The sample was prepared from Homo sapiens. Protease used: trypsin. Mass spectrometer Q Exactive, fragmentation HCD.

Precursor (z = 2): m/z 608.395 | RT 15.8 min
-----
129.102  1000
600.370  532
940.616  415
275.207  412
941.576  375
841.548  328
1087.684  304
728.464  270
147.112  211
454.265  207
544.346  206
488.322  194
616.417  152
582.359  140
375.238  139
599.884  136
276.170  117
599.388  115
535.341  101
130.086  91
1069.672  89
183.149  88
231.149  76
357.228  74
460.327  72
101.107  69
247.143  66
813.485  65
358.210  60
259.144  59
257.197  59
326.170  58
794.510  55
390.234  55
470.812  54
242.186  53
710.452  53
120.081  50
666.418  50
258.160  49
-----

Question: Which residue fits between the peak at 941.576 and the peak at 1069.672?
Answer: The gap comes to 128.096. The residue that fits is lysine (K), residue mass 128.095.

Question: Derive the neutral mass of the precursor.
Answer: With 1.00728 as the proton mass, (m/z − 1.00728) × 2 = 1214.775 Da.

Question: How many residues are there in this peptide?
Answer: Residue count: 10.

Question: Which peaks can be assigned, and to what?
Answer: 101.107 a1+, 120.081 F immonium, 129.102 y1-H2O+, 130.086 y1-NH3+, 147.112 y1+, 242.186 internal-IK, 247.143 internal-FV, 257.197 y2-H2O+, 258.160 b2-H2O+, 259.144 b2-NH3+, 275.207 y2+, 276.170 b2+, 326.170 internal-PID, 357.228 b3-H2O+, 358.210 b3-NH3+, 375.238 b3+, 390.234 y3+, 454.265 internal-KPID, 460.327 a4+, 470.812 y8++, 488.322 b4+, 535.341 b9++, 544.346 y9++, 582.359 y5-H2O+, 599.388 prec-H2O++, 599.884 prec-NH3++, 600.370 y5+, 616.417 b5+, 710.452 y6-H2O+, 728.464 y6+, 841.548 y7+, 940.616 y8+, 941.576 b8+, 1069.672 b9+, 1087.684 y9+

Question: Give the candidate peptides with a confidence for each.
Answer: KFVIKPIDKK - very strong, 99%

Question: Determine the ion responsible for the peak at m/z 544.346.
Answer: mz=544.346; ion=y9++; description=the last 9 residues (FVIKPIDKK), charge 2+

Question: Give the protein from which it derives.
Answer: Moesin (MSN, P26038), residues 254 to 263 (not unique: other genes encoding it, 2).

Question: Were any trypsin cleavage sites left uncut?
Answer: Yes; the enzyme missed 2, after K1 and K9.

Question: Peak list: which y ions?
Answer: y1, y2, y3, y5, y6, y7, y8 and y9.